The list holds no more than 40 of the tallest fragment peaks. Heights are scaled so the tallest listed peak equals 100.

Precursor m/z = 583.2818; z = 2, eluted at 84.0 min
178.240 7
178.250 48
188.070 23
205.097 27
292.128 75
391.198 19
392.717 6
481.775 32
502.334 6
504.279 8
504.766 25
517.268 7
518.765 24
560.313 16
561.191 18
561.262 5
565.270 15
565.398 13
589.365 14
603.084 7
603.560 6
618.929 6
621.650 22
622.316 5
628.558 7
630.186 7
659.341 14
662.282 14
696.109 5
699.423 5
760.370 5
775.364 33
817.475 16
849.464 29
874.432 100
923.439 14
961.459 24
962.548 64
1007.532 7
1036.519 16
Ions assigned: 205.097: y1 +W, 292.128: y2 +S, 391.198: y3 +V, 504.279: y4 +L, 662.282: b6, 775.364: b7 +L, 874.432: b8 +V, 961.459: b9 +S
Peptide candidates:
#1 NEATM[+15.9949]VLVSW - 0.90
Chemical formula: C51H80N12O17S
Error: +0.5 ppm
Share of listed intensity explained: 38%
Bond coverage: 4 of 9
Order taken from the database: N1-V6

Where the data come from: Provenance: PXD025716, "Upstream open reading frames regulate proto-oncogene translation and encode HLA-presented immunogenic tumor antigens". Sample organism: Homo sapiens. Experimental condition: material: CD34-enriched hematopoietic progenitor cells from mobilized blood; clinical group: benign (no hematological malignancy); extract: HLA class I peptides (W6/32 immunoaffinity); method: nano-LC-MS/MS, Orbitrap Fusion Lumos, CID, positive. Peptides analyzed as is, no protease digest. The peptide ions were fragmented by CID.